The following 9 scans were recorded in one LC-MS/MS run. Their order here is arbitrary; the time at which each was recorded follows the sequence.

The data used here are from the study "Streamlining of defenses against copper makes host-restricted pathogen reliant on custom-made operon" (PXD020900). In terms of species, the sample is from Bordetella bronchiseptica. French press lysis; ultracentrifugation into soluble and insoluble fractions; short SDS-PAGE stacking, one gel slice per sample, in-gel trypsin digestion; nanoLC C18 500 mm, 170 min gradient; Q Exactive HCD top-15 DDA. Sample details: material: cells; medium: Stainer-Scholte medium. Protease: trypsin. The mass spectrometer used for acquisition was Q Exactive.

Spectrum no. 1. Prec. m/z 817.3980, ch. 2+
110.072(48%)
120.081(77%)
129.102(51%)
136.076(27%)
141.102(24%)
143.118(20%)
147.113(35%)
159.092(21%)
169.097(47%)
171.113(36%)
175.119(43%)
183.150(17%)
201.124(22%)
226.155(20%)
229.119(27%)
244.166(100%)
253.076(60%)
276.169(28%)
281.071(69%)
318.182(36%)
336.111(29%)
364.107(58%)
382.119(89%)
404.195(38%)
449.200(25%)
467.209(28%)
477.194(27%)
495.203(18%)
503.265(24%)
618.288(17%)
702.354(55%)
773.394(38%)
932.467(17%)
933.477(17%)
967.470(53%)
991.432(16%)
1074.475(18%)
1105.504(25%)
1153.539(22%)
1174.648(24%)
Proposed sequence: AVFYWGHAPNSQTR
Certainty: almost certain, 99%
Assigned peaks: 175.12 -> y1; 276.17 -> y2; 702.35 -> y6; 773.39 -> y7; 967.47 -> y9; 1153.54 -> y10; 171.11 -> b2; 318.18 -> b3; 143.12 -> a2; 110.07 -> immonium H; 120.08 -> immonium F; 136.08 -> immonium Y; 159.09 -> immonium W
Eluted at 106.5 min

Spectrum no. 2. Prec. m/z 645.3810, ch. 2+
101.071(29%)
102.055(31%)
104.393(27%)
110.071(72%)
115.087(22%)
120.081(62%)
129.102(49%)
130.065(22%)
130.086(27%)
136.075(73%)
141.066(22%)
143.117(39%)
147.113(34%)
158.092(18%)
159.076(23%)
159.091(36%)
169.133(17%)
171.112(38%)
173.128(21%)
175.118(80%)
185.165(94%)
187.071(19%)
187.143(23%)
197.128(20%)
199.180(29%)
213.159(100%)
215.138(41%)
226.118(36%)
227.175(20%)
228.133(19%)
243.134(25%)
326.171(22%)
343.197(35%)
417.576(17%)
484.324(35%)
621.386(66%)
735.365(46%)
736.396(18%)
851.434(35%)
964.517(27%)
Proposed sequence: VLIIDDHPVLR
Certainty: almost certain, 99%
Assigned peaks: 175.12 -> y1; 484.32 -> y4; 621.39 -> y5; 851.43 -> y7; 964.52 -> y8; 213.16 -> b2; 158.09 -> y1-NH3; 185.17 -> a2; 110.07 -> immonium H
Eluted at 138.4 min

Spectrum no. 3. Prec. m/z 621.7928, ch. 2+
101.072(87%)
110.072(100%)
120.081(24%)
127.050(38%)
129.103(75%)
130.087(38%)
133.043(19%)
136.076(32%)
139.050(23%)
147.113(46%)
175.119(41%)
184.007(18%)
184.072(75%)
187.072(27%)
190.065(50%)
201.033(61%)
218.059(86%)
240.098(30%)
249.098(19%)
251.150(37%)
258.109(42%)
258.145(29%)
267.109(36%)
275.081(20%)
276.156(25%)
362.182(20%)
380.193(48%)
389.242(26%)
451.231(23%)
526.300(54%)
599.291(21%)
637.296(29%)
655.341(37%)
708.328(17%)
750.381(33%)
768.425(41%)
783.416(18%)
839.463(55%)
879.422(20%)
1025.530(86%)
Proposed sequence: GC(+57.02)GEALEHLEK
Certainty: almost certain, 99%
Assigned peaks: 147.11 -> y1; 276.16 -> y2; 389.24 -> y3; 526.30 -> y4; 655.34 -> y5; 768.43 -> y6; 839.46 -> y7; 1025.53 -> y9; 218.06 -> b2; 275.08 -> b3; 129.10 -> y1-H2O; 130.09 -> y1-NH3; 258.15 -> y2-H2O; 190.07 -> a2; 187.07 -> internal-GE; 240.10 -> internal-GEA-H2O; 249.10 -> internal-EH-H2O; 251.15 -> internal-HL; 258.11 -> internal-GEA; 267.11 -> internal-EH; 362.18 -> internal-LEH-H2O; 380.19 -> internal-LEH; 451.23 -> internal-ALEH; 110.07 -> immonium H; 133.04 -> immonium C(cam)
Eluted at 63.9 min

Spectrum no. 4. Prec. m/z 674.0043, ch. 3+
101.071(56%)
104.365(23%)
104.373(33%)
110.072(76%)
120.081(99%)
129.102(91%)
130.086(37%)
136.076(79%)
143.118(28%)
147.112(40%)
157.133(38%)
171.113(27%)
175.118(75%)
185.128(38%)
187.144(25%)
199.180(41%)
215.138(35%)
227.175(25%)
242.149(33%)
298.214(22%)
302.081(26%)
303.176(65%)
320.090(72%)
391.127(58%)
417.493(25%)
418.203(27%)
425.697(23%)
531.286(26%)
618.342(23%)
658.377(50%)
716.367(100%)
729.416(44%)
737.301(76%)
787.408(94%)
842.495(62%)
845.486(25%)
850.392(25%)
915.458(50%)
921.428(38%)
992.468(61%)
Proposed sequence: HEPGC(+57.02)GVLAALQAGQIDAGR
Certainty: almost certain, 99%
Assigned peaks: 175.12 -> y1; 303.18 -> y3; 418.20 -> y4; 531.29 -> y5; 716.37 -> y7; 787.41 -> y8; 915.46 -> y9; 737.30 -> b7; 850.39 -> b8; 425.70 -> b8^2; 921.43 -> b9; 992.47 -> b10; 101.07 -> immonium Q; 110.07 -> immonium H
Eluted at 165.3 min

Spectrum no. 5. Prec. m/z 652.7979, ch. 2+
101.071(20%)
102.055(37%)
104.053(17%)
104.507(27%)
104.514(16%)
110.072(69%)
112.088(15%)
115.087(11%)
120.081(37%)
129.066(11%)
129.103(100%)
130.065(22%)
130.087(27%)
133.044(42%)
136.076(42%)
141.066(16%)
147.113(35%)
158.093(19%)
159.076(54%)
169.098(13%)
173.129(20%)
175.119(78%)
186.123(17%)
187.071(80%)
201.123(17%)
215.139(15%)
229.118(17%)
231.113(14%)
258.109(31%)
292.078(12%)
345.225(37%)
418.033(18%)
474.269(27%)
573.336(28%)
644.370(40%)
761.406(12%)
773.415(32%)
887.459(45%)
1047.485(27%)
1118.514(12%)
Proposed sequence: DAAC(+57.02)NEAVEGLR
Certainty: almost certain, 99%
Assigned peaks: 175.12 -> y1; 345.23 -> y3; 474.27 -> y4; 573.34 -> y5; 644.37 -> y6; 773.42 -> y7; 887.46 -> y8; 1047.49 -> y9; 1118.51 -> y10; 187.07 -> b2; 258.11 -> b3; 158.09 -> y1-NH3; 159.08 -> a2; 201.12 -> internal-VE-CO; 229.12 -> internal-VE; 102.06 -> immonium E; 112.09 -> immonium R-NH3; 133.04 -> immonium C(cam)
Eluted at 91.5 min

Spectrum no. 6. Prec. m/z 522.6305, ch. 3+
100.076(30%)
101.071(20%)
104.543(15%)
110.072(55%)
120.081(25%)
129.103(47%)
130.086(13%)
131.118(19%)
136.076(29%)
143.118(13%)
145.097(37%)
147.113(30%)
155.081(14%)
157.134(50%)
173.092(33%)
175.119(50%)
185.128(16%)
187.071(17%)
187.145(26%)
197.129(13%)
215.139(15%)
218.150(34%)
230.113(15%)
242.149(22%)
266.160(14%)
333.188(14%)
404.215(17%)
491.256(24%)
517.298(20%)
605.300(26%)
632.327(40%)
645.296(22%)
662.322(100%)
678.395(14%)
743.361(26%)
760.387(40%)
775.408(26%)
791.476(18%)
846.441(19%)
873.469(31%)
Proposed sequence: HKVELIAIGNGTASR
Certainty: almost certain, 98%
Assigned peaks: 175.12 -> y1; 333.19 -> y3; 491.26 -> y5; 605.30 -> y6; 662.32 -> y7; 775.41 -> y8; 846.44 -> y9; 266.16 -> b2; 791.48 -> b7; 645.30 -> y7-NH3; 230.11 -> internal-GTA; 242.15 -> internal-AIG; 110.07 -> immonium H
Eluted at 83.5 min

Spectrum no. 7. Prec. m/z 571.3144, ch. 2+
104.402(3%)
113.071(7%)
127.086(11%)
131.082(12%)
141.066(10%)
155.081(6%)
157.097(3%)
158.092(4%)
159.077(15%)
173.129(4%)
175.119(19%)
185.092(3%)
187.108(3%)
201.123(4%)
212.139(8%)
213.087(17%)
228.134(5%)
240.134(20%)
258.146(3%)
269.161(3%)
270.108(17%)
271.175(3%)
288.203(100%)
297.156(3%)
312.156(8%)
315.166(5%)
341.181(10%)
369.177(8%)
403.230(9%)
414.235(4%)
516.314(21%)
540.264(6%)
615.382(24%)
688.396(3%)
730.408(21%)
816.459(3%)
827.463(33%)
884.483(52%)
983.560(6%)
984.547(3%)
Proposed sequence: GTVGPDVIDIR
Certainty: almost certain, 99%
Assigned peaks: 175.12 -> y1; 288.20 -> y2; 403.23 -> y3; 516.31 -> y4; 615.38 -> y5; 730.41 -> y6; 827.46 -> y7; 414.24 -> y7^2; 884.48 -> y8; 983.56 -> y9; 159.08 -> b2; 258.15 -> b3; 315.17 -> b4; 158.09 -> y1-NH3; 271.18 -> y2-NH3; 141.07 -> b2-H2O; 240.13 -> b3-H2O; 297.16 -> b4-H2O; 131.08 -> a2; 127.09 -> internal-GP-CO; 155.08 -> internal-GP; 157.10 -> internal-VG; 173.13 -> internal-TV-CO; 185.09 -> internal-PD-CO; 201.12 -> internal-TV; 213.09 -> internal-PD; 270.11 -> internal-GPD; 312.16 -> internal-PDV; 369.18 -> internal-VGPD; 540.26 -> internal-PDVID
Eluted at 142.8 min

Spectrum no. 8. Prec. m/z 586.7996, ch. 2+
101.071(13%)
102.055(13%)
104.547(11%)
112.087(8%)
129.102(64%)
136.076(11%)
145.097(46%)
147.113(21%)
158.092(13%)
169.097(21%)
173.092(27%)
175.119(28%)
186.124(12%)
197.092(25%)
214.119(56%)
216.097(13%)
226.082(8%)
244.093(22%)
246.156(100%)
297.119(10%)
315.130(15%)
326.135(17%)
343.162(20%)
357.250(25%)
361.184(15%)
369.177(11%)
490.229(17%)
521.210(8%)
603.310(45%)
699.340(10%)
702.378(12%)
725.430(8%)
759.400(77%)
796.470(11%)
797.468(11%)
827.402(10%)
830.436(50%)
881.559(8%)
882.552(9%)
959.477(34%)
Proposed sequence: VNEAGVIEDAR
Certainty: almost certain, 99%
Assigned peaks: 175.12 -> y1; 246.16 -> y2; 361.18 -> y3; 490.23 -> y4; 603.31 -> y5; 702.38 -> y6; 759.40 -> y7; 830.44 -> y8; 959.48 -> y9; 214.12 -> b2; 343.16 -> b3; 158.09 -> y1-NH3; 197.09 -> b2-NH3; 326.14 -> b3-NH3; 186.12 -> a2; 216.10 -> internal-NE-CO; 226.08 -> internal-NE-H2O; 244.09 -> internal-NE; 297.12 -> internal-NEA-H2O; 315.13 -> internal-NEA; 102.06 -> immonium E; 112.09 -> immonium R-NH3
Eluted at 82.8 min

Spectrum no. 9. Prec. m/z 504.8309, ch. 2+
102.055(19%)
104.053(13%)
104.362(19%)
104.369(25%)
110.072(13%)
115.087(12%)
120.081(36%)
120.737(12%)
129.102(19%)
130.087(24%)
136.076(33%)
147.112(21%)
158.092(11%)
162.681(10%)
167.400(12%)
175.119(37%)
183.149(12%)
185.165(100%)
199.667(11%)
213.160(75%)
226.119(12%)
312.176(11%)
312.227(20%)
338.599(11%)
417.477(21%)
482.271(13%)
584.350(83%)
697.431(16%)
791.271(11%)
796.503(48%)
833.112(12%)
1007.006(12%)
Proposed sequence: LVVLPQALR
Certainty: almost certain, 99%
Assigned peaks: 175.12 -> y1; 584.35 -> y5; 697.43 -> y6; 796.50 -> y7; 213.16 -> b2; 312.23 -> b3; 158.09 -> y1-NH3; 185.17 -> a2; 226.12 -> internal-PQ
Eluted at 153.6 min